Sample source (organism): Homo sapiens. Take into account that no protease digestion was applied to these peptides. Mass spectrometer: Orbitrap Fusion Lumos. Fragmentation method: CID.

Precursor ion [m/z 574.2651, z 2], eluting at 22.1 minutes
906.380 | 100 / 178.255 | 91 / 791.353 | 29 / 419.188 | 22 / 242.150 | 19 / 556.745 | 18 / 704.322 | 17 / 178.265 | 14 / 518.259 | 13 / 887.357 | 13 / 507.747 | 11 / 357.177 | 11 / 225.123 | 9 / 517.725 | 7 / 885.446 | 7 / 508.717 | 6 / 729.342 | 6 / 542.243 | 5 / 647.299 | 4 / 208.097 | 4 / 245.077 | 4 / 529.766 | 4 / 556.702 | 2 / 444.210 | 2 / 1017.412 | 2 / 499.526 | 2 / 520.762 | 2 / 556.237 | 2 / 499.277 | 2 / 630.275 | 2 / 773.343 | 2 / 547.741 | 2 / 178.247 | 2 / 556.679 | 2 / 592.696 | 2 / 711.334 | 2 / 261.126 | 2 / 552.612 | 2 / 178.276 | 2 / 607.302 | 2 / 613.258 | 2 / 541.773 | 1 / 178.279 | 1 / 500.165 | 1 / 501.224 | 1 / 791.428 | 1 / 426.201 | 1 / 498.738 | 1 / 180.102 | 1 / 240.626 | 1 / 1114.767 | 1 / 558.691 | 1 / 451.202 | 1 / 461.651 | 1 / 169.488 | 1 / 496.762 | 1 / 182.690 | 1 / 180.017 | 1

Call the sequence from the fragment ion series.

The precursor has m/z 574.2651 and charge 2+, which gives a neutral mass of 1146.516 Da.

Beginning at water plus a proton (19.018), read the y ions from the C-terminus:
y? 419.188: +400.170 = an open gap
y? 518.259: +99.071 = V
y? 647.299: +129.040 = E
y? 704.322: +57.023 = G
y? 791.353: +87.031 = S
y? 906.380: +115.027 = D
Last y ion to MH+: 241.14 = possibly L/I + Q

Here is the b series, read from the N-terminus and starting from a proton (1.007):
b2 242.150: +241.143 = possibly L/I + Q
b3 357.177: +115.027 = D
b4 444.210: +87.033 = S
b? 630.275: +186.065 = possibly W, or A + D, or E + G
b? 729.342: +99.067 = V
b? 885.446: +156.104 = R
Subtracting water and the last b ion from MH+: 244.07 = possibly D + E

Reading, N- to C-terminus: [gap 241.143]DSGEVR[gap 244.07] (unresolved stretches are given as masses).

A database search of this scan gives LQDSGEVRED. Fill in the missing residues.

LQ weighs 241.143, for the gap of 241.143.
ED weighs 244.070, for the gap of 244.07.
Total: 1146.515 Da calculated, 1146.516 Da from the precursor.

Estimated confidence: 0.99
Interpreted peaks:
y8+ 906.38
y7+ 791.35
y3+ 419.19
b2+ 242.15
y6+ 704.32
y4+ 518.26
b9++ 507.75
b3+ 357.18
b2-NH3+ 225.12
y9++ 517.73
b8+ 885.45
y9-H2O++ 508.72
b7+ 729.34
y5+ 647.30
y2-H2O+ 245.08
b4+ 444.21
y9-NH3+ 1017.41
b6+ 630.28
y7-H2O+ 773.34
b7-H2O+ 711.33
b4-H2O+ 426.20
b9-H2O++ 498.74